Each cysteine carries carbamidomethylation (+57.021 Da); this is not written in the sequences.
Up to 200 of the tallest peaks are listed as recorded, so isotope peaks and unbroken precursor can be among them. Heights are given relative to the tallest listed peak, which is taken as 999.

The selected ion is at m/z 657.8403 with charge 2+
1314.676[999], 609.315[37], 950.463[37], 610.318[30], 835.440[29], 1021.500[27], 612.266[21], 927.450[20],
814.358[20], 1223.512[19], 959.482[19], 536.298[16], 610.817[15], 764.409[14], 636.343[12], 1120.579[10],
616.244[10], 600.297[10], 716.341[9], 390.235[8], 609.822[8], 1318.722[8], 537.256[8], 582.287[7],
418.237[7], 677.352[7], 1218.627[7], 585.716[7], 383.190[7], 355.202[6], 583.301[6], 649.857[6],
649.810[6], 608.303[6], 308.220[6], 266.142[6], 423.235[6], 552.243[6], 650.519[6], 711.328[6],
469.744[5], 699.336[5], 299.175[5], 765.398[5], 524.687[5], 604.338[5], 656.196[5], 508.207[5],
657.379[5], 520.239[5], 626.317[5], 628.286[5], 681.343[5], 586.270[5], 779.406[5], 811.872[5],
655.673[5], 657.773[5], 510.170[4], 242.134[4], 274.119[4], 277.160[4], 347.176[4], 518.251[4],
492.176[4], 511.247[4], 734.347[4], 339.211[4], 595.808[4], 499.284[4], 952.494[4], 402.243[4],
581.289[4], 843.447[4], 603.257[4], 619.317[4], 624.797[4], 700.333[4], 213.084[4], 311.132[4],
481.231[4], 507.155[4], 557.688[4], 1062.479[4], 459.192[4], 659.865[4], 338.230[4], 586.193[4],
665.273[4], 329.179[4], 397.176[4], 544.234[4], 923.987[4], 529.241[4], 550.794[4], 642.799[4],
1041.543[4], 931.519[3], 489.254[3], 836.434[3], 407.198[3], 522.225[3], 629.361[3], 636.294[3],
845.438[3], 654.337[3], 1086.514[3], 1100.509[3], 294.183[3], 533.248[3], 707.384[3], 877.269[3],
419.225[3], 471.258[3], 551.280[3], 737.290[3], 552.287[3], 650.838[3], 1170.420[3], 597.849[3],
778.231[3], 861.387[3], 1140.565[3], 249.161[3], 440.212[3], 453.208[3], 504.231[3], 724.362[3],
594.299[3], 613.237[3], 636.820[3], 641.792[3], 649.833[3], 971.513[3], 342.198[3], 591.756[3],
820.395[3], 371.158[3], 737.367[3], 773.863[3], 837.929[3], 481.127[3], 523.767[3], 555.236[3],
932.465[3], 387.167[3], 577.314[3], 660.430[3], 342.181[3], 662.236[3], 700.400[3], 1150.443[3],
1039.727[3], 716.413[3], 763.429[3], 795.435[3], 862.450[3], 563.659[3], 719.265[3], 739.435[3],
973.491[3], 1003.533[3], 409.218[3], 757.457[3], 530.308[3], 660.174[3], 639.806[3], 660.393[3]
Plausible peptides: {"PPVADAGAVQAYR": 0.90}
Molecular formula: C58H91N17O18 | Theoretical neutral mass: 1313.6728 Da | Matched intensity: 63% | Bonds covered: 10 of 12 | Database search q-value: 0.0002 | Protein: Dihydroorotase (pyrC, B2UP66) | Organism: Akkermansia muciniphila | Observed mass: 1313.666 Da | Cleavage: one end was not made by the enzyme | Residues whose order the peaks leave open: V9-Q10, A11-Y12
Fragment assignments: 409.218 = y3; 636.343 = y5; 707.384 = y6; 764.409 = y7; 835.440 = y8; 950.463 = y9; 1021.500 = y10; 1120.579 = y11; 609.315 = y12++; 294.183 = b3; 551.280 = b6; 608.303 = b7; 1140.565 = b12; 619.317 = y5-NH3; 932.465 = y9-H2O; 959.482 = b11-H2O; 1314.676 = p; 609.822 = y12++ iso1

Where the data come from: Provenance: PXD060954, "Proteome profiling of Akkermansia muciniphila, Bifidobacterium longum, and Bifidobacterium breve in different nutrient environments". The sample under study is from Akkermansia muciniphila ATCC BAA-835. Experimental condition: strain: ATCC BAA-835; treatment: monoculture; medium: BHI base medium; material: cell pellet; time: 24 h. The proteins were cleaved with trypsin. The data come from timsTOF Pro.